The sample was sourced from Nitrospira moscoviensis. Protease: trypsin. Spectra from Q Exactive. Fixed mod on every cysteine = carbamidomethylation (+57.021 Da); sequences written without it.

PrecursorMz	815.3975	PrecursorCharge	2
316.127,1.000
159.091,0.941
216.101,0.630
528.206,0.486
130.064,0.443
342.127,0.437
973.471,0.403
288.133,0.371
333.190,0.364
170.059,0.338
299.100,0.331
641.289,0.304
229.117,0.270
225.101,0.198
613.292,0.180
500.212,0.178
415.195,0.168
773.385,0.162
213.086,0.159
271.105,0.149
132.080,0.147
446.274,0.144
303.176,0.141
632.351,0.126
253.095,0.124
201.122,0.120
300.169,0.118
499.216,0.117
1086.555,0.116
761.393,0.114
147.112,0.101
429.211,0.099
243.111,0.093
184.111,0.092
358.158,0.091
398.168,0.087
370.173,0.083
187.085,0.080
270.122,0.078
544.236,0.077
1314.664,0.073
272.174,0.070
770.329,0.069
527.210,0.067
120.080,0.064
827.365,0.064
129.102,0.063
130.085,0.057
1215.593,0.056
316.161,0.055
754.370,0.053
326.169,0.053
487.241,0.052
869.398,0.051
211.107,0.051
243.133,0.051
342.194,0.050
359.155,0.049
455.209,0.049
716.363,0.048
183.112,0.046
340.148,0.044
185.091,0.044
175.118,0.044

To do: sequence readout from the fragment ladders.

A precursor at m/z 815.3975 with charge 2+ means a neutral mass of 1628.780 Da.

Stepping through the y ions from the C-terminus, beginning from water plus a proton (19.018):
y1 147.112: +128.094 = K
y2 333.190: +186.078 = W
y3 446.274: +113.084 = L/I
y4 632.351: +186.077 = W
y5 761.393: +129.042 = E
y7 973.471: +212.078 = possibly D + P
y8 1086.555: +113.084 = L/I
y9 1215.593: +129.038 = E
y10 1314.664: +99.071 = V
Mass difference, last y ion to MH+: 315.12 = possibly E + W

b ions read from the N-terminal end; the starting point is a proton (1.007):
b2 316.127: +315.120 = possibly E + W
b3 415.195: +99.068 = V
b4 544.236: +129.041 = E
b6 754.370: +210.134 = possibly L/I + P
b7 869.398: +115.028 = D

b 754.370 plus y 973.471 differs from the neutral mass plus two protons by 97.05 = P

That gives [gap 315.120]VELPDEWLWK; these steps do not settle the rest. Read L as L or I.

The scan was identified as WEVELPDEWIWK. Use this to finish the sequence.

315.120 Da is WE, whose residues add up to 315.122.
Calculated mass 1628.787 Da; observed 1628.780 Da.

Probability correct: 0.99
What each peak is:
mz,ion
129.102,y1-H2O+
130.085,y1-NH3+
147.112,y1+
159.091,immonium W
288.133,a2+
316.127,b2+
316.161,y2-NH3+
326.169,internal LPD
333.190,y2+
340.148,internal EVE-H2O
342.127,internal PDE
358.158,internal EVE
415.195,b3+
429.211,internal EWI
446.274,y3+
455.209,internal ELPD
487.241,y7++
528.206,internal PDEW
544.236,b4+
632.351,y4+
641.289,internal PDEWI
754.370,b6+
761.393,y5+
827.365,internal PDEWIW
869.398,b7+
973.471,y7+
1086.555,y8+
1215.593,y9+
1314.664,y10+